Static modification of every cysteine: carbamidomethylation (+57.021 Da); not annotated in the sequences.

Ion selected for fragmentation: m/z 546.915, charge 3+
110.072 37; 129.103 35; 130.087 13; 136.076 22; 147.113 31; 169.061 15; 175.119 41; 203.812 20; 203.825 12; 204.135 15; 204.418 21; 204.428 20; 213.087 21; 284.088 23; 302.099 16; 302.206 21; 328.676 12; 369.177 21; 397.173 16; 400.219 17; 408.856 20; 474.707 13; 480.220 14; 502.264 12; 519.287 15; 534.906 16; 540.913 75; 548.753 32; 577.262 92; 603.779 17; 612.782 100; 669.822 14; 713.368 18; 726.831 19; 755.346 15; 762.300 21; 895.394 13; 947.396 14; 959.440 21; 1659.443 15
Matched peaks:
imm(H) 110.072
b2-H2O+ 169.061
y1+ 175.119
b3-H2O+ 284.088
b3+ 302.099
y5++ 328.676
b4-H2O+ 397.173
y8++ 480.220
y4-NH3+ 502.264
y4+ 519.287
prec-H2O+++ 540.913
y9++ 548.753
y10++ 577.262
y11-H2O++ 603.779
y11++ 612.782
y6+ 713.368
y13++ 726.831
y14++ 755.346
y8+ 959.440
Leading candidate: EGDLAGHDMGHESKR (confidence 99%)
Modified residues: none; Formula: C65H103N23O25S; Matched intensity: 60%; Bond coverage: 11 of 14; Species: Homo sapiens

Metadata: The sample material stems from Homo sapiens. Sample conditions: strain: NB4; material: cells; extract: neutravidin pulldown of biotinylated proteins; method: BioID, label-free DDA, Q Exactive HF-X. The protease here was trypsin. The data were collected using HCD fragmentation.